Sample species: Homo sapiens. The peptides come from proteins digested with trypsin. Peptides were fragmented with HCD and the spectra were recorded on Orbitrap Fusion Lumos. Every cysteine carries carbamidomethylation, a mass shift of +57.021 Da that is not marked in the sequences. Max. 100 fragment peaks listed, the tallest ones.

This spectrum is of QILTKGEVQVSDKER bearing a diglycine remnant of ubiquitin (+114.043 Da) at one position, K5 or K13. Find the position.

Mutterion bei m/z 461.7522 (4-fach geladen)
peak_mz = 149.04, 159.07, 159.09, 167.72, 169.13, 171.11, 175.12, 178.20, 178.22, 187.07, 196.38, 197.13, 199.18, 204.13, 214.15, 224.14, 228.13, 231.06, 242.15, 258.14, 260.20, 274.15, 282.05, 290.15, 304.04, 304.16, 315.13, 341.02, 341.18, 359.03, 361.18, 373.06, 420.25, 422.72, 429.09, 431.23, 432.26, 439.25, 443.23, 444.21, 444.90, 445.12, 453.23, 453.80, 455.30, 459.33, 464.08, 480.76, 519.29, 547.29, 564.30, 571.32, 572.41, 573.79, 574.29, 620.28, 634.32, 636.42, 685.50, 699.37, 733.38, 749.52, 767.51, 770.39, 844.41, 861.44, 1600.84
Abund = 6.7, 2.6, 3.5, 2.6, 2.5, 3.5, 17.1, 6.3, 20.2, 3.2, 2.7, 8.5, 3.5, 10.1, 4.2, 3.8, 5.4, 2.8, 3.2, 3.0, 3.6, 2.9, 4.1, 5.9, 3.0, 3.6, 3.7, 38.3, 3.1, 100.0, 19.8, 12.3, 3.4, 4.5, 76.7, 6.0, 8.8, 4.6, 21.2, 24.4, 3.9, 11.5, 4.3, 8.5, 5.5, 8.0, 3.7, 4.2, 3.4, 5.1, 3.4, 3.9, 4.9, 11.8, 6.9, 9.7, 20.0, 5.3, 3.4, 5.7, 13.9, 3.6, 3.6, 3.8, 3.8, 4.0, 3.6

Localization to K5 is in line with y10^2 at 573.79, y5 at 634.32 and y6 at 733.38; localization to K13 is not. The site is K5: QILTK[+114.0429]GEVQVSDKER.

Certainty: 99%
Annotation: 175.12 is y1, 304.16 is y2, 432.26 is y3, 547.29 is y4, 634.32 is y5, 733.38 is y6, 861.44 is y7, 431.23 is y7^2, 480.76 is y8^2, 573.79 is y10^2, 242.15 is b2, 844.41 is y7-NH3, 422.72 is y7-NH3^2, 224.14 is b2-H2O, 439.25 is b4-NH3, 214.15 is a2